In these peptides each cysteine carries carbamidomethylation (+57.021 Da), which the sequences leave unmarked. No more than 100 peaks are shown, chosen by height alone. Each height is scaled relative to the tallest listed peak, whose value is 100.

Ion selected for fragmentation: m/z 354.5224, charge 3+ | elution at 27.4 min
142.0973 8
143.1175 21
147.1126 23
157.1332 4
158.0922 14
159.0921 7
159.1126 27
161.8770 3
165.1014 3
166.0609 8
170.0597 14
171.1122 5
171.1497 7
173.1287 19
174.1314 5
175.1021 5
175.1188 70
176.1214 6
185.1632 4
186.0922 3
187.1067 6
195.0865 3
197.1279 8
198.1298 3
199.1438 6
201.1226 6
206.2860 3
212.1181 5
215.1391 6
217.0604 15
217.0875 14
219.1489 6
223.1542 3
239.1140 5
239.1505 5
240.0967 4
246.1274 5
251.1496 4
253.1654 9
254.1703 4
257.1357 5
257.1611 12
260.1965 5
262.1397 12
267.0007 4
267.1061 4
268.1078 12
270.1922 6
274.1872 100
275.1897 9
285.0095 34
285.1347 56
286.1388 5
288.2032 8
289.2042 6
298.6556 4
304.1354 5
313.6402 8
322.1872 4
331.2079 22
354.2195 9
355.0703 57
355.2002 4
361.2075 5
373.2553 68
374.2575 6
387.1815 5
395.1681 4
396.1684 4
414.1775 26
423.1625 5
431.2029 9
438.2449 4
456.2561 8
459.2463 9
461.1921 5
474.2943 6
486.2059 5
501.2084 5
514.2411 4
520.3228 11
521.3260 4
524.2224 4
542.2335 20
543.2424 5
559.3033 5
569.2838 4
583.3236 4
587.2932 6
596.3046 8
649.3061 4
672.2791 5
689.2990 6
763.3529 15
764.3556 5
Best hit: FHEQFVVR
Chance of being right: 99%
Elemental formula: C50H72N14O12; Monoisotopic mass: 1060.5454 Da; Precursor error: -0.0 ppm; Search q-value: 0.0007; Taxon: Bos taurus; Precursor neutral mass: 1060.545 Da
Interpreted peaks:
y1-17: 158.09
VV-28 internal: 171.15
y1: 175.12
y1 isotope: 176.12
VV internal: 199.14
HE-28 internal: 239.11
a2: 257.14
y2-17: 257.16
HE internal: 267.11
y2: 274.19
y2 isotope: 275.19
b2: 285.13
b2 isotope: 286.14
y3: 373.26
y3 isotope: 374.26
HEQ internal: 395.17
b3-18: 396.17
b3: 414.18
a4: 514.24
y4: 520.32
y4 isotope: 521.33
b4-18: 524.22
b4: 542.23
b5-17: 672.28
b5: 689.30

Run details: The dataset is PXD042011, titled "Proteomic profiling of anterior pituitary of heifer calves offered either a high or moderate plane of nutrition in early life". Organism(s): Bos taurus. Frozen pituitary tissue was bead-homogenised and the protein extracted, then digested with the PreOmics iST kit. Label-free LC-MS/MS used an M-Class UPLC coupled to a Q Exactive HF-X in random order. Proteins were quantified with MaxQuant. Conditions of this sample: material: anterior pituitary; treatment: high plane of nutrition; time: 21 weeks of age. Protein cleavage by trypsin. Spectra were acquired by HCD fragmentation.